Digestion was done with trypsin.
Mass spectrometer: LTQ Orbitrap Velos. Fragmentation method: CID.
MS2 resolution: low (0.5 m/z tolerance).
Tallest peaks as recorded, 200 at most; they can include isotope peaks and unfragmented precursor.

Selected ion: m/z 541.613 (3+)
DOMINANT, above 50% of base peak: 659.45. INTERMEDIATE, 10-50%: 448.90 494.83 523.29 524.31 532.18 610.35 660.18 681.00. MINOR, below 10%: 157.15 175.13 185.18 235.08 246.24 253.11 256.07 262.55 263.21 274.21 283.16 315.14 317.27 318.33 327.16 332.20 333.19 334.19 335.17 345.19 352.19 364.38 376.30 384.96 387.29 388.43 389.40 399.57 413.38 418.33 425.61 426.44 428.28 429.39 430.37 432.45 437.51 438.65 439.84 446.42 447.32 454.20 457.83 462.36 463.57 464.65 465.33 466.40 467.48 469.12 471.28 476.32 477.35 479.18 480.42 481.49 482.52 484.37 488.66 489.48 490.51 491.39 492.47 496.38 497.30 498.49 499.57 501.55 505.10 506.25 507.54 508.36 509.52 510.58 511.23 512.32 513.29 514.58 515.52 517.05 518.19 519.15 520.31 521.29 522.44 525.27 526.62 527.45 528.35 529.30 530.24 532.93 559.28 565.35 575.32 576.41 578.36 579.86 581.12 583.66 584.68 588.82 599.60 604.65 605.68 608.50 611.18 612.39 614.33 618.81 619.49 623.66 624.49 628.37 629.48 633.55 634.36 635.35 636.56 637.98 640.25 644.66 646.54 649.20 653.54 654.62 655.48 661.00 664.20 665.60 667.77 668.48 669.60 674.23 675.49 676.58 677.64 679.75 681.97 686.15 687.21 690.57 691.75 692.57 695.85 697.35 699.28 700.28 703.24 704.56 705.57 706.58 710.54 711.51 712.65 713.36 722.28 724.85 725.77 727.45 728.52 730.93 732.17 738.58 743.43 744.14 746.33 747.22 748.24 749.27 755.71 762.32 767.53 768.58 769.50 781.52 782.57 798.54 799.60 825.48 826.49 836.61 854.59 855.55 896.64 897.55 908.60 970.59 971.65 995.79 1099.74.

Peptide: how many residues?
Residue count: 14.

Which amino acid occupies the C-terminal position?
Arginine [R].

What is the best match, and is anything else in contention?
HDVLYVAGDEHIVR, very strong

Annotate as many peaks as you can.
- 334.19: b3-H2O
- 387.29: y3
- 413.38: y7++
- 447.32: b4-H2O
- 448.90: y8++
- 498.49: y9++
- 579.86: y10++
- 618.81: b11++
- 628.37: b5
- 629.48: b5 isotope
- 653.54: y5
- 654.62: y5 isotope
- 675.49: b12++
- 727.45: b6
- 728.52: b6 isotope
- 743.43: y13++
- 768.58: y6
- 769.50: y6 isotope
- 798.54: b7
- 799.60: b7 isotope
- 825.48: y7
- 826.49: y7 isotope
- 896.64: y8
- 897.55: y8 isotope

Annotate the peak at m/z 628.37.
For m/z 628.37, the assignment is b5: the first 5 residues (HDVLY), charge 1+.

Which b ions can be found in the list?
b5, b6, b7, b11 and b12.

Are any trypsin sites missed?
Zero.